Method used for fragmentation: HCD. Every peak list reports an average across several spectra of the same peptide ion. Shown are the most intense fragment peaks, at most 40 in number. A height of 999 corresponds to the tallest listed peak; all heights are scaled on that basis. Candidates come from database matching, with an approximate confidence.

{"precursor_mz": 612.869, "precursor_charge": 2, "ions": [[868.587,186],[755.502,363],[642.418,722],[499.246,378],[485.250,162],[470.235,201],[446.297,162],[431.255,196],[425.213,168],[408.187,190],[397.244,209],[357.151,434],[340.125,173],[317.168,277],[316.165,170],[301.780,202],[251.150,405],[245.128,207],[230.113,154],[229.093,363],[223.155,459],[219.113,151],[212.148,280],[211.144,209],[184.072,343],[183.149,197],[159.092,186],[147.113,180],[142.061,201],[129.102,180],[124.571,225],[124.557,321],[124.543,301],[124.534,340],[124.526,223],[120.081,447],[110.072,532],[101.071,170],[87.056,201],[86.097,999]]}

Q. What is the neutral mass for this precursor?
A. 1223.723 Da, calculated as (m/z − 1.00728) × 2.

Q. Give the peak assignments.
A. 86.097 -> imm(L/I), 87.056 -> a1, 101.071 -> imm(Q), 129.102 -> y1-H2O, 147.113 -> y1, 229.093 -> b2, 340.125 -> b3-NH3, 357.151 -> b3, 397.244 -> internal LPVS, 446.297 -> y4, 470.235 -> b4, 642.418 -> y6, 755.502 -> y7, 868.587 -> y8

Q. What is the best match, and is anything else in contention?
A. (+57.02)-GNQLLPVSLVK [0.99]

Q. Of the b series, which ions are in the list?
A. b2, b3 and b4.

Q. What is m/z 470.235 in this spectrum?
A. The ion b4 gives the peak at m/z 470.235; it corresponds to the first 4 residues (GNQL), charge 1+.

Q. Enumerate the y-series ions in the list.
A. y1, y4, y6, y7 and y8.